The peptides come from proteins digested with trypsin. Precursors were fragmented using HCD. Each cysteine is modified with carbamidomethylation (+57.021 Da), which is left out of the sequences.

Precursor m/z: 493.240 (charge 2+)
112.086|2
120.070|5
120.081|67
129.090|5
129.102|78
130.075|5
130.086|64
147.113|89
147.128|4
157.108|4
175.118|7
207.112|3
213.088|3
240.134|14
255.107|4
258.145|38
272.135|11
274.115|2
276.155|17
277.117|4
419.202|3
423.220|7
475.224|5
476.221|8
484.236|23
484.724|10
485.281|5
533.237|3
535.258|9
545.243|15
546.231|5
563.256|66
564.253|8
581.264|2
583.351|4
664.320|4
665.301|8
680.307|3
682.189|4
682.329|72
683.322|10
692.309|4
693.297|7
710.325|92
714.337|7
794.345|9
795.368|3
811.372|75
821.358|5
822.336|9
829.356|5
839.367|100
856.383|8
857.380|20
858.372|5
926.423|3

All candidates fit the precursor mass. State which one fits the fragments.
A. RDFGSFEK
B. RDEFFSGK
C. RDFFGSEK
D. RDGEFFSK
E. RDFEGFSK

A = RDFGSFEK. b and y ion matches: 10 for A, 4 for B, 7 for C, 4 for D and 5 for E.

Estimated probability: 0.99
Ions assigned: 839.367: b7 | 710.325: b6 | 147.113: y1 | 129.102: y1-H2O | 811.372: a7 | 682.329: a6 | 120.081: immonium F | 563.256: b5 | 130.086: y1-NH3 | 258.145: y2-H2O | 484.236: prec-H2O^2 | 276.155: y2 | 545.243: b5-H2O | 272.135: b2 | 484.724: prec-NH3^2 | 822.336: b7-NH3 | 535.258: a5 | 476.221: b4 | 423.220: y3 | 714.337: y6 | 693.297: b6-NH3 | 546.231: b5-NH3 | 821.358: b7-H2O | 255.107: b2-NH3 | 277.117: internal-FE | 692.309: b6-H2O | 419.202: b3 | 112.086: immonium R-NH3